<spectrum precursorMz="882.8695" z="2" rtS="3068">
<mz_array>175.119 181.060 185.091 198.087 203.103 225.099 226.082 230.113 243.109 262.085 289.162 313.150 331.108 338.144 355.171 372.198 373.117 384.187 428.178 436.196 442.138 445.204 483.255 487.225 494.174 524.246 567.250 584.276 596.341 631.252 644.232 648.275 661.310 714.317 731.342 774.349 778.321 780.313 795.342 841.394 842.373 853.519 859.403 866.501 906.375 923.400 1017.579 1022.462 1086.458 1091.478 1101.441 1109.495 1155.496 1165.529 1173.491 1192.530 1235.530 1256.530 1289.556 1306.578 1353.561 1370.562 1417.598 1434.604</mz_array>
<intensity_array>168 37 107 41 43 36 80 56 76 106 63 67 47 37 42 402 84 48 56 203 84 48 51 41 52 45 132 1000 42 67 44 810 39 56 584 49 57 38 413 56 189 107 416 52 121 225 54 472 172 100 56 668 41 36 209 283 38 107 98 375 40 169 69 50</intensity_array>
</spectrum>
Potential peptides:
1. TTQNM[Oxidation]SYQFPDM[Oxidation]NR	0.99
Chemical formula: C72H109N21O27S2 | Error: +0.1 ppm | Matched intensity: 68% | Backbone bonds with an ion: 10 of 13 | Precursor neutral mass: 1763.724 Da | Stretches of unproven order: Q3-N4, P10-D11
Fragment matches: 175.119 = y1; 185.091 = b2-H2O; 203.103 = b2; 289.162 = y2; 313.150 = b3-H2O; 372.198 = y3-CH4SO; 428.178 = b4-NH3; 436.196 = y3; 445.204 = b4; 487.225 = y4-CH4SO; 584.276 = y5-CH4SO; 631.252 = y5-NH3; 648.275 = y5; 731.342 = y6-CH4SO; 778.321 = y6-NH3; 795.342 = y6; 859.403 = y7-CH4SO; 906.375 = y7-NH3; 923.400 = y7; 1022.462 = y8-CH4SO; 1086.458 = y8; 1109.495 = y9-CH4SO; 1155.496 = y9-H2O; 1173.491 = y9; 1256.530 = y10-CH4SO

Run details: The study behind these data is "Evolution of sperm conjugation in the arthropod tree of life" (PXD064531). Sample conditions: organism: Cuerna striata; material: spermatostyles (pooled from several males); extract: SDS-PAGE gel slice, in-gel tryptic digest; fraction: gel slice 3. Protease: trypsin. Spectra were acquired on Orbitrap Fusion Lumos.